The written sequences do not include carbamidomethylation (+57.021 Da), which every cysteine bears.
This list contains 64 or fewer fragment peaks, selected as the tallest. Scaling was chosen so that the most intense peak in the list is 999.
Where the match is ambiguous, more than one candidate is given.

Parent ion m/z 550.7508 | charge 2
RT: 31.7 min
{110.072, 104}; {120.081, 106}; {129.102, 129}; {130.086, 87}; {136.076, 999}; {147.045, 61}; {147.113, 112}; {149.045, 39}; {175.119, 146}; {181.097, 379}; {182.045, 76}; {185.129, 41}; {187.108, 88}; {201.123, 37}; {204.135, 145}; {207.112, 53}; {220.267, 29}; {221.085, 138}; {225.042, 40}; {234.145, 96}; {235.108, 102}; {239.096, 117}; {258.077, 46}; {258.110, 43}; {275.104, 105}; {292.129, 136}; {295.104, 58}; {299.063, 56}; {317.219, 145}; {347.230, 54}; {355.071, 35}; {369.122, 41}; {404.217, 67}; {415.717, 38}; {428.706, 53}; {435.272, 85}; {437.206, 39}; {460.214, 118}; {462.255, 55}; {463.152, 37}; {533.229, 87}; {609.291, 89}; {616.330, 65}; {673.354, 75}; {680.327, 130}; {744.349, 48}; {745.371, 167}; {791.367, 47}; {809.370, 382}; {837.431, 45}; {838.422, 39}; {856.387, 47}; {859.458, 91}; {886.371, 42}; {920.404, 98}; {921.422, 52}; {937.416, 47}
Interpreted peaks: 147.113 [y1 +K]; 234.145 [y2 +S]; 347.230 [y3 +I]; 462.255 [y4 +D]; 609.291 [y5 +M[Oxidation]]; 680.327 [y6 +A]; 809.370 [y7 +E]; 937.416 [y8 +Q]; 292.129 [b2 +YQ]; 129.102 [y1-18]; 130.086 [y1-17]; 616.330 [y6-64]; 745.371 [y7-64]; 791.367 [y7-18]; 920.404 [y8-17]; 460.214 [y8-18^2]; 275.104 [b2-17]; 201.123 [int(IS)]; 258.110 [int(QE)]; 463.152 [int(EAM[Oxidation]D)]; 136.076 [Imm-Y]
Match: YQEAM[Oxidation]DISK (almost certain, 99%)
Modified residues: oxidation on M5; Matched intensity: 52%; Bond coverage: 8 of 8; From protein: 14-3-3 protein sigma (SFN, P31947); Residues: 151-159; Organism: Homo sapiens; Neutral mass: 1099.487 Da; Peptide ends: one end was not made by the enzyme

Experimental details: The biological material was derived from Homo sapiens. 4-mm lesional hand skin biopsies (or serum); trypsin digestion; label-free shotgun LC-MS/MS on an Orbitrap Exploris 480. Experimental condition: material: skin. The digestion used trypsin. Tandem mass spectra were obtained on Orbitrap Exploris 480 by means of HCD fragmentation.